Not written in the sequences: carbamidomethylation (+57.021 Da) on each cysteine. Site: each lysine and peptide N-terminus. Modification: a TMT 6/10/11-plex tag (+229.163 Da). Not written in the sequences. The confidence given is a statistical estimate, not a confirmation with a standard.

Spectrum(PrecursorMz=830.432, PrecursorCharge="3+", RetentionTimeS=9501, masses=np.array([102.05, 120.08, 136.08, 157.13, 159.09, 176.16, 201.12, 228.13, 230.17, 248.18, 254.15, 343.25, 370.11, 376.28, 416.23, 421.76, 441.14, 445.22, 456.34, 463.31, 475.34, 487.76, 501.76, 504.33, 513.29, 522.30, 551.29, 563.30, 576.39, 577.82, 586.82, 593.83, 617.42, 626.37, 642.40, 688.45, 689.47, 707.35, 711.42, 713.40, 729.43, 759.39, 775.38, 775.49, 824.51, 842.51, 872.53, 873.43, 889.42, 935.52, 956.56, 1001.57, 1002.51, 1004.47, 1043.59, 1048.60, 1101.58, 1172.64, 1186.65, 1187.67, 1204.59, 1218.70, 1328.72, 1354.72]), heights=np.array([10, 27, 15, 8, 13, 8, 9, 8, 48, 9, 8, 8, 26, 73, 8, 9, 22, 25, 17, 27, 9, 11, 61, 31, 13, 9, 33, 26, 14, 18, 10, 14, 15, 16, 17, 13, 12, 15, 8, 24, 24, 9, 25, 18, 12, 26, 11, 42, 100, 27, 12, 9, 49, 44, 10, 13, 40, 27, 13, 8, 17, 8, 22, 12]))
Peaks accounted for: 120.08 is F immonium, 136.08 is Y immonium, 201.12 is int SI, 228.13 is int NI, 230.17 is tag ion, 376.28 is y(1), 416.23 is b(2), 463.31 is y(2), 563.30 is b(3), 626.37 is y(3), 713.40 is y(4), 775.38 is b(5), 873.43 is y(5), 889.42 is b(6), 1002.51 is b(7), 1004.47 is y(6), 1101.58 is b(8), 1204.59 is y(8), 1354.72 is b(11)-H2O
Match: ADFPDNIVIASIMCSYSK (0.99)
Mods: only the fixed ones
Molecular formula: C105[13C]8H179N23[15N]2O33S2
Intensity explained: 46%
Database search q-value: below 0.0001
Precursor neutral mass: 2488.274 Da
Residues the ladder does not order: A1-D2, P4-D5, I9-A10, S11-I12
Probably mixed in: ILADSINSEVGILCSALQK (3+), giving 456.34 is b(2), 504.33 is y(2), 617.42 is y(3), 642.40 is b(4), 688.45 is y(4), 729.43 is b(5), 775.49 is y(5), 842.51 is b(6), 935.52 is y(6), 956.56 is b(7), 1043.59 is b(8), 1048.60 is y(7), 1172.64 is b(9), 1328.72 is b(11)

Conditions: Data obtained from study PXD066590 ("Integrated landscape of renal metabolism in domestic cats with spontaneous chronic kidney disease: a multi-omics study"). The sample was prepared from Felis catus. The digestion used trypsin. Data were collected on Orbitrap Fusion Lumos.